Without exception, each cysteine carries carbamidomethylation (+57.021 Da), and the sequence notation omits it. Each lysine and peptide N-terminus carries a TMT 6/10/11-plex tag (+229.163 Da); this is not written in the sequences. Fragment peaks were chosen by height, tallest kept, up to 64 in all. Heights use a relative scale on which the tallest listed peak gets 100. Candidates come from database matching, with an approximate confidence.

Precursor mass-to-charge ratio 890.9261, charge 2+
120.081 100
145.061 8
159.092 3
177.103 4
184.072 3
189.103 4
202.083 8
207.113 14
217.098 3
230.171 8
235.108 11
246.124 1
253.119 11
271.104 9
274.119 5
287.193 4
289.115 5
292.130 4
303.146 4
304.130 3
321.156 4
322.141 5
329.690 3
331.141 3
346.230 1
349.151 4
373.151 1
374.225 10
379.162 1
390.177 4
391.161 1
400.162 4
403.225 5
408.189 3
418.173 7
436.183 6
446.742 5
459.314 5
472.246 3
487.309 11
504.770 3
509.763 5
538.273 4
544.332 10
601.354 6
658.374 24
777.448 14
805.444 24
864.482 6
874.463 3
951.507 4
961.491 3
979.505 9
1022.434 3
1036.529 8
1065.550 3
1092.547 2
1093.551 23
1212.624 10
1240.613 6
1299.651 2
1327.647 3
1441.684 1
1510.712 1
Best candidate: GSLGGGFSSGGFSGGSFS
Posterior probability: 0.99
PTMs: only the fixed ones; Formula: C75[13C]4H114N19[15N]O27; Cleavages seen: 14 of 17; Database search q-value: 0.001; Protein match: Keratin, type I cytoskeletal 10 (KRT10, P13645); Position in protein: 41-58; Protein's organism: Homo sapiens; Neutral mass: 1779.838 Da; Specificity: one end was not made by the enzyme; Residues whose order the peaks leave open: F17-S18
Assignments: immonium F = 120.081, b6 = 658.374, b7 = 805.444, b11 = 1093.551, a7 = 777.448, y2 = 253.119, y2-H2O = 235.108, b3 = 487.309, b2 = 374.225, a12 = 1212.624, b4 = 544.332, b9 = 979.505, int(SGG) = 202.083, b10 = 1036.529, intact tag = 230.171, int(SG) = 145.061, b5 = 601.354, b12 = 1240.613, y5-H2O = 436.183, y3-H2O = 322.141, int(SSGG) = 289.115, int(GFS-H2O) = 274.119, a3 = 459.314, int(GFS) = 292.130, b1 = 287.193, int(GGFS) = 349.151, a9 = 951.507, b9-H2O = 961.491, b8-H2O = 874.463, a11 = 1065.550, b13 = 1327.647, int(SGG-H2O) = 184.072, a13 = 1299.651, a2 = 346.230, y4-H2O = 379.162, b16-H2O = 1510.712, b15 = 1441.684

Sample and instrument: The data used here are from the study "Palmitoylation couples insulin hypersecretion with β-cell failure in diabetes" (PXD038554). This sample is of Mus musculus origin. Experimental condition: material: pancreatic islets; extract: acyl-RAC palmitoylated protein enrichment. Peptides were generated by digestion with trypsin. Spectrometer: Q Exactive HF.